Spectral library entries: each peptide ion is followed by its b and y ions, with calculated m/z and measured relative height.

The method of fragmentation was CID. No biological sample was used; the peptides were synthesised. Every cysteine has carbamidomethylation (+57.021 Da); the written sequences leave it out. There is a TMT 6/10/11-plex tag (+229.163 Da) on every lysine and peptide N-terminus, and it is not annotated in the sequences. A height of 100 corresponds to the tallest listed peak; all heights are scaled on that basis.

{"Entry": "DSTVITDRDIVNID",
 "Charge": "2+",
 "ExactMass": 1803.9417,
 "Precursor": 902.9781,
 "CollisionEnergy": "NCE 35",
 "m_z": [345.197,432.229,460.240,530.767,533.277,559.306,573.324,587.309,616.820,632.345,673.362,687.367,688.351,722.896,730.883,745.429,779.917,836.459,844.452,846.477,959.479,961.504,1060.527,1117.605,1173.611,1232.632,1272.679,1345.716,1373.727,1444.785,1460.759,1558.827],
 "y": [9,5,1,5,6,7,7,2,44,19,23,21,6,18,4,15,100,51,48,17,2,27,7,2,9,3,5,3,4,4,9,3],
 "assignment": ["b1","b2","y4","y9 2+","b3","b8 2+","y5","y10 2+","b9 2+","b4","b10 2+","y12 2+","y6","b11 2+","y13 2+","b5","b12 2+","b13 2+","y7","b6","y8","b7","y9","b8","y10","b9","y11","b10","y12","b11","y13","b12"]}

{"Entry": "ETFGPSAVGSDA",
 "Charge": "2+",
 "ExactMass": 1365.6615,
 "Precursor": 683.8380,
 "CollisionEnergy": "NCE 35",
 "m_z": [205.082,292.114,349.135,359.213,448.204,460.260,519.241,606.273,607.329,664.350,703.326,760.347,761.403,848.435,907.416,919.472,1008.463,1018.541,1075.562,1162.594],
 "y": [4,3,35,18,42,22,7,5,52,17,10,48,17,10,8,81,7,100,11,5],
 "assignment": ["y2","y3","y4","b1","y5","b2","y6","y7","b3","b4","y8","y9","b5","b6","y10","b7","y11","b8","b9","b10"]}

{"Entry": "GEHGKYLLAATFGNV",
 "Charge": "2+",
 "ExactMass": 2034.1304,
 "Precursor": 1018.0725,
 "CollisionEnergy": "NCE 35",
 "m_z": [416.234,436.219,537.267,553.293,608.304,610.315,622.364,679.341,713.419,714.424,749.943,800.467,810.459,874.001,902.512,905.509,959.533,967.573,1130.636,1243.720,1356.804,1425.830,1427.841,1482.852,1498.878,1599.926,1619.911],
 "y": [7,2,2,4,8,5,24,52,5,50,59,36,3,15,22,4,100,11,6,11,15,1,8,2,7,1,2],
 "assignment": ["b2","y4","y5","b3","y6","b4","b7 2+","y7","y11 2+","b9 2+","b10 2+","b11 2+","y13 2+","b12 2+","b13 2+","y9","b14 2+","b5","b6","b7","b8","y11","b9","y12","b10","b11","y13"]}

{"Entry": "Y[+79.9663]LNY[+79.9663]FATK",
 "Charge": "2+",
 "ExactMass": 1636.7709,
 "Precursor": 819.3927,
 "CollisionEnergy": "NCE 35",
 "m_z": [376.276,469.733,473.200,477.323,526.754,548.361,583.296,586.284,695.429,700.327,938.459,943.357,1052.502,1090.425,1161.462,1165.586,1262.510],
 "y": [100,2,81,59,2,50,2,40,56,51,30,43,48,49,53,84,25],
 "assignment": ["y1","y5 2+","b1","y2","y6 2+","y3","y7 2+","b2","y4","b3","y5","b4","y6","b5","b6","y7","b7"]}

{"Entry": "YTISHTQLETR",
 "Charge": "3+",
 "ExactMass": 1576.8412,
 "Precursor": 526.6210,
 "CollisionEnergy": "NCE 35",
 "m_z": [175.119,259.650,276.167,374.203,393.234,405.209,416.232,442.733,466.756,486.249,494.281,518.293,530.785,587.327,607.365,646.352,651.848,694.397,702.372,747.400,831.456,884.458,932.504],
 "y": [4,4,100,3,4,10,24,11,31,4,11,19,9,23,23,33,94,50,10,49,7,3,1],
 "assignment": ["y1","y4 2+","y2","y6 2+","b1","y3","b5 2+","y7 2+","b6 2+","y8 2+","b2","y4","b7 2+","b8 2+","b3","y5","b9 2+","b4","b10 2+","y6","b5","y7","b6"]}